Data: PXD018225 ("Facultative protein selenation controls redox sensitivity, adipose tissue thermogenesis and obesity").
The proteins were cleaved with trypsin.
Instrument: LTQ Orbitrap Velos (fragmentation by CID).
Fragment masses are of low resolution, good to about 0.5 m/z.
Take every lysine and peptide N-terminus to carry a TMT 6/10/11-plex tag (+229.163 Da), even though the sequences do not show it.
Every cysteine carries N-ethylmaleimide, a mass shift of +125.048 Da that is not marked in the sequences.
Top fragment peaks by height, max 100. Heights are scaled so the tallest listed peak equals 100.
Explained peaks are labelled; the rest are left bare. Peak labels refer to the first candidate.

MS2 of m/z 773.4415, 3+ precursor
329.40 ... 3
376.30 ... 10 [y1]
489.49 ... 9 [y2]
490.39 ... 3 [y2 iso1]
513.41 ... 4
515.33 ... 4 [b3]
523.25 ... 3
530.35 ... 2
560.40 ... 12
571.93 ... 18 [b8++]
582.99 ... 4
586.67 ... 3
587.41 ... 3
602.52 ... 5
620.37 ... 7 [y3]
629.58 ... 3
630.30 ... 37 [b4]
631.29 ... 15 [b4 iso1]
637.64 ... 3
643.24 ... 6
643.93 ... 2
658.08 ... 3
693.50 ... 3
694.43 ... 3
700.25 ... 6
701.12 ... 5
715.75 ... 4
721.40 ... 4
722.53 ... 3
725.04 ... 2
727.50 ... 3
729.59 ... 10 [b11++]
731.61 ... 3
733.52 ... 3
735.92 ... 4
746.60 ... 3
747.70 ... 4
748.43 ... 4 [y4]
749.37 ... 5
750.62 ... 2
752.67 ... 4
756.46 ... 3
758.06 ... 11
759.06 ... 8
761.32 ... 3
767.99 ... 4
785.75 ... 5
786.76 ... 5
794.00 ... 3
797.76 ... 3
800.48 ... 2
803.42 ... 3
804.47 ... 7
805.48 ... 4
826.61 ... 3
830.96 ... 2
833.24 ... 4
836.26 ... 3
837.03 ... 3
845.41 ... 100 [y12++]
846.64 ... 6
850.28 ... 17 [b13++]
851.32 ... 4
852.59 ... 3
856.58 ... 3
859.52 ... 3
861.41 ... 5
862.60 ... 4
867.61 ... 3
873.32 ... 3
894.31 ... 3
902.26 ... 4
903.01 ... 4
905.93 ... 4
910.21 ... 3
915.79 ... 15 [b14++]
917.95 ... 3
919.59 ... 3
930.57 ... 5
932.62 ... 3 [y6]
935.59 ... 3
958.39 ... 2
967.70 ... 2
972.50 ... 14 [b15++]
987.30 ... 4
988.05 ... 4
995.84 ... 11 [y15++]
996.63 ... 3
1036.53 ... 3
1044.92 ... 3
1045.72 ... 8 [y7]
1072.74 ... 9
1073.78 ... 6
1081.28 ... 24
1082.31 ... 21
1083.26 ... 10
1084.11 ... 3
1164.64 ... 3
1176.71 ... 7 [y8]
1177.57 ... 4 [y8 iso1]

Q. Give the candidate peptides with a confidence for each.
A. VGEDLRQDMLALQMIK (0.99)

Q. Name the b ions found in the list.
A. b3, b4, b8, b11, b13, b14 and b15.

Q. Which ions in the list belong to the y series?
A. y1, y2, y3, y4, y6, y7, y8, y12 and y15.

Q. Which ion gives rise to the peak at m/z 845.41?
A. m/z 845.41, ion y12++, the last 12 residues (LRQDMLALQMIK), charge 2+.